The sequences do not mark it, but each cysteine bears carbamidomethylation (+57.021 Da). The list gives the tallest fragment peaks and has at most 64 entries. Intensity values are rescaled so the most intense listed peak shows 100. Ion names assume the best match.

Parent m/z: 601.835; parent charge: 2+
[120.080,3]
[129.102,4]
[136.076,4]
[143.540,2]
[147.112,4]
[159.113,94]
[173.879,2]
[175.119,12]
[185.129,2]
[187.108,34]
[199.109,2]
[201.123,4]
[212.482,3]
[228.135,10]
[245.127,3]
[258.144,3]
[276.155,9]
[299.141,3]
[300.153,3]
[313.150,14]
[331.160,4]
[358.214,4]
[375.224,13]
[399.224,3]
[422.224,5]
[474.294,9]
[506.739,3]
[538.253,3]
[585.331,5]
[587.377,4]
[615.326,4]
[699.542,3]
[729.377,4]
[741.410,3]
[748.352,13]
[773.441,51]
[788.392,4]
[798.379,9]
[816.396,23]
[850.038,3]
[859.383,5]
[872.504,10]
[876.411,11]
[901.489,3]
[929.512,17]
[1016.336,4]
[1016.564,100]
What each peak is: y(10) = 1016.56; a(2) = 159.11; y(7) = 773.44; b(2) = 187.11; b(4)-H2O = 313.15; y(3) = 375.22; y(8) = 872.50; y(2) = 276.16; y(4) = 474.29; y(5) = 587.38; b(8) = 729.38; y(1) = 147.11; b(4) = 331.16; y(1)-H2O = 129.10; internal GEL = 300.15; internal VGEL = 399.22; y(2)-H2O = 258.14
Peptide candidates: {"SVSGVGELVVEK": 0.99}
Chemical formula: C52H91N13O19
Bond coverage: 8 of 11
Protein: Retinol dehydrogenase 11-like (LOC113492850, A0A7E5VDJ0)
Position in protein: 66-77
Species: Trichoplusia ni

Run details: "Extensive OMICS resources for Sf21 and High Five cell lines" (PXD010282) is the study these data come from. Organisms in this study: Spodoptera frugiperda and Trichoplusia ni. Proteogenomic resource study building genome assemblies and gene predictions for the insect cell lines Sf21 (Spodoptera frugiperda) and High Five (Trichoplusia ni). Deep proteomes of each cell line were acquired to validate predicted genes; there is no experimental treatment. Experimental condition: strain: High Five; material: cells; extract: tryptic peptides, high pH reversed-phase prefractionated; method: MaxQuant Andromeda peak list, HCD FTMS. The proteins were cleaved with trypsin. Charge deconvolution was applied to those fragments whose charge was readable.